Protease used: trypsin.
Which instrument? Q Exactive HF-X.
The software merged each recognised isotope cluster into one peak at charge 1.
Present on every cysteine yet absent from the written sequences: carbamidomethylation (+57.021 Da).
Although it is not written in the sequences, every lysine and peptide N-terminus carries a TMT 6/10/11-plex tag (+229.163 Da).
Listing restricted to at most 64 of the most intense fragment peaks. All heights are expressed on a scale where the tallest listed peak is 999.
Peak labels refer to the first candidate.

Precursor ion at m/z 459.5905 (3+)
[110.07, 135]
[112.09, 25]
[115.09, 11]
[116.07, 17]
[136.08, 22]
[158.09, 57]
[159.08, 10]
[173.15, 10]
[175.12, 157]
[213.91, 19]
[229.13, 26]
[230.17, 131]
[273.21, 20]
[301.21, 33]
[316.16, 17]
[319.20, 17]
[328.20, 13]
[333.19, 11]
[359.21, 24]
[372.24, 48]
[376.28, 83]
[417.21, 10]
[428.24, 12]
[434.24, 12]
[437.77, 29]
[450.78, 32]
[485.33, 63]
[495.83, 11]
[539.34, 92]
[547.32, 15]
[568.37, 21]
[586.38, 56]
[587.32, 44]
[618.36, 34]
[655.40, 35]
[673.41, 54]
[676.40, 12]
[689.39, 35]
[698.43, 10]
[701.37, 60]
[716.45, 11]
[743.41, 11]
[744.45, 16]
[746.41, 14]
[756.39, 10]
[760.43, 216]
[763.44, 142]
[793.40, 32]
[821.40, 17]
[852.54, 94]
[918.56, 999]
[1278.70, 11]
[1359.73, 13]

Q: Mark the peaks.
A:
376.28 → y(1)
539.34 → y(2)
676.40 → y(3)
359.21 → b(1)
587.32 → b(3)
701.37 → b(4)
821.40 → b(5)-17
110.07 → imm. H
136.08 → imm. Y
230.17 → cleaved tag

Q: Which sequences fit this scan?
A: EVENHYK (highly likely, 95%)

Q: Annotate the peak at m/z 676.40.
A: The annotation at m/z 676.40 is y(3), which stands for the last 3 residues (HYK), charge 1+.

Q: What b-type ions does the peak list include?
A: b1, b3 and b4.